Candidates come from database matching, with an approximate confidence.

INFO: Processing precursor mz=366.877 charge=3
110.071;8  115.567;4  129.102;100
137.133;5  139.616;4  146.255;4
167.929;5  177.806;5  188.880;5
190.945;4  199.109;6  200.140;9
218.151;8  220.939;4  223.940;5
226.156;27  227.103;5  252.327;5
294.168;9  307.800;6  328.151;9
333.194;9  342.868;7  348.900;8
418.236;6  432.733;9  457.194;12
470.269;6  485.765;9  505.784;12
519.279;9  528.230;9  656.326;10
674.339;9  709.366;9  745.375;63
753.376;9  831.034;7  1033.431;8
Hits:
  KPKPETEAKA - high
Modified residues: none | Formula: C48H83N13O16 | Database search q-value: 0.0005 | Source protein: Zinc finger protein 668 (ZNF668, Q96K58) | Organism: Homo sapiens | Observed mass: 1097.609 Da
Assigned peaks:
y2-H2O: 200.140
y2: 218.151
b2: 226.156
int(PET): 328.151
int(PETE): 457.194
y9^2: 485.765
y5: 519.279
int(PETEA): 528.230
int(PETEAK): 656.326
y7: 745.375

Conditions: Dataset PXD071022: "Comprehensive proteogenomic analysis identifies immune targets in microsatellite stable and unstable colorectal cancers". In terms of species, the sample is from Homo sapiens. Sample details: material: primary tumor tissue (large intestine); clinical group: mucinous adenocarcinoma; extract: HLA class I peptides (W6/32 immunoprecipitation). The peptides were not produced by a protease digestion step. MS instrument: Orbitrap Ascend.